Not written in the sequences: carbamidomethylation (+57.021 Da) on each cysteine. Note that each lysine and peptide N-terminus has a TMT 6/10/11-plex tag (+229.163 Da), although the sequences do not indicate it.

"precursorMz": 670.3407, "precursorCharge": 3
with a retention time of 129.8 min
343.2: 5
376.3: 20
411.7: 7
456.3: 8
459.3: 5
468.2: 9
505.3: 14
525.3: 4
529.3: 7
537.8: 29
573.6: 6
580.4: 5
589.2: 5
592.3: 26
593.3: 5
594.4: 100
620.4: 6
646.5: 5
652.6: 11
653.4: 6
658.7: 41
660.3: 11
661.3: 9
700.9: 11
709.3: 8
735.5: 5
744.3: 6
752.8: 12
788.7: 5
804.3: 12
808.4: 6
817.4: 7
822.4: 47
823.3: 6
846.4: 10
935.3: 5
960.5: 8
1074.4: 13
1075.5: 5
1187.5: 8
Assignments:
y1: 376.3
y2: 505.3
y3: 592.3
y5: 822.4
y5^2: 411.7
y6: 935.3
y6^2: 468.2
y7^2: 525.3
b1: 343.2
b3: 529.3
b4: 660.3
b5: 846.4
b6: 960.5
b7: 1074.4
b7^2: 537.8
b8: 1187.5
b8^2: 594.4
b10^2: 709.3
b11^2: 752.8
b12^2: 817.4
y5-18: 804.3
y6-18^2: 459.3
b12-18^2: 808.4
y3 isotope: 593.3
y5 isotope: 823.3
b7 isotope: 1075.5
Likeliest peptide: LGEMWNNLN(deam)DSEK [high]
Mods: deamidation on N9 | Calculated monoisotopic mass: 2007.9977 Da | Mass error: +1.3 ppm | Matched intensity: 75% | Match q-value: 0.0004 | Observed mass: 2008.000 Da | Order taken from the database: G2-E3, N9-D10

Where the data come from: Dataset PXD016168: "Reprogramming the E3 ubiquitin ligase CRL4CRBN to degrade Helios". Derived from Homo sapiens. The sample: run type: fraction series; strain: Jurkat; material: cells; health: T-cell acute lymphoblastic leukemia cell line; time: 4 hours; tmt channels: vehicle (DMSO) x3, ALV1 1 µM, ALV2 1 µM; fraction: 4. Enzymatic digestion was performed using trypsin. For these measurements the instrument was Orbitrap Fusion Lumos and fragmentation was done by CID. Fragment masses are of low resolution, good to about 0.5 m/z.